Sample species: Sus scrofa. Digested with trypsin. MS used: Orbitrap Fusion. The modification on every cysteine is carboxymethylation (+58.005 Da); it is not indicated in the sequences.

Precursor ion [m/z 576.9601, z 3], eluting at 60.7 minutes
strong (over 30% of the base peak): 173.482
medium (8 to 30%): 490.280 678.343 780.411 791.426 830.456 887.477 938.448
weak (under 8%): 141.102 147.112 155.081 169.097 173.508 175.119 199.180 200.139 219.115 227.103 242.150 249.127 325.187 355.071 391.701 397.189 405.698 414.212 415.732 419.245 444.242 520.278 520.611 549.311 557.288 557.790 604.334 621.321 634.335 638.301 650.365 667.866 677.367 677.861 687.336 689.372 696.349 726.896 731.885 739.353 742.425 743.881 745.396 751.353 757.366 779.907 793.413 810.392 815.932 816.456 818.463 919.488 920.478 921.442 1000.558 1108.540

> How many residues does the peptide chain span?
Its length is 15 residues.

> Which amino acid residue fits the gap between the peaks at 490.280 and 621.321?
Here the gap is 131.041, a match for methionine (M) with its residue mass of 131.040.

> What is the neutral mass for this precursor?
Take the m/z, subtract 1.00728, multiply what remains by 3, and you get 1727.858 Da.

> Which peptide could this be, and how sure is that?
LYHPNNAQLGMAIMR
Confidence: 0.99

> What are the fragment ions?
y1+ (175.119); b7-NH3++ (397.189); b7++ (405.698); b3+ (414.212); y3+ (419.245); y4+ (490.280); y5+ (621.321); y6+ (678.343); b6+ (739.353); y7+ (791.426); b7+ (810.392); y8+ (919.488); b8+ (938.448)

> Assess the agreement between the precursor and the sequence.
-0.9 ppm, based on a calculated m/z of 576.9606.

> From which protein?
[histone H3]-lysine(4) N-trimethyltransferase (A0A8D0IWG3), residues 433 to 447 (not unique: other genes encoding it, 13).